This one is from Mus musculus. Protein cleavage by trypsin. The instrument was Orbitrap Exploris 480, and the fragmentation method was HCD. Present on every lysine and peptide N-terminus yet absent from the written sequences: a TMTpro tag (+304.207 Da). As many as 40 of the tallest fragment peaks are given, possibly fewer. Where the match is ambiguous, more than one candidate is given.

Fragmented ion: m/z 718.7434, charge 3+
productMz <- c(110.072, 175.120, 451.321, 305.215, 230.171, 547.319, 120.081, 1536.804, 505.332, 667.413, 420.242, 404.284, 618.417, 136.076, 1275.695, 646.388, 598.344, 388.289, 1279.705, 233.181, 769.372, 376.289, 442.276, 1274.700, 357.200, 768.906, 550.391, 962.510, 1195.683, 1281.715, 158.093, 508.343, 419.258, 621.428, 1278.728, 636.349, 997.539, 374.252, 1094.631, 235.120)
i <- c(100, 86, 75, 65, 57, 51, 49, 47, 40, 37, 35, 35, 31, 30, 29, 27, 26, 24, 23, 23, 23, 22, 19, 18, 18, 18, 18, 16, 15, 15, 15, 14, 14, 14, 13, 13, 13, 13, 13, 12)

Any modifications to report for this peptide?
Negative.

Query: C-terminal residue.
The residue is arginine (R).

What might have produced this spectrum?
VTLPEDTPKNFER 99%

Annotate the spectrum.
mz,ion
120.081,imm F
158.093,y1-NH3
175.120,y1
305.215,tag ion
376.289,a1
404.284,b1
505.332,b2
598.344,y7(2+)
618.417,b3
768.906,y10(2+)
1094.631,y6
1195.683,y7
1536.804,y10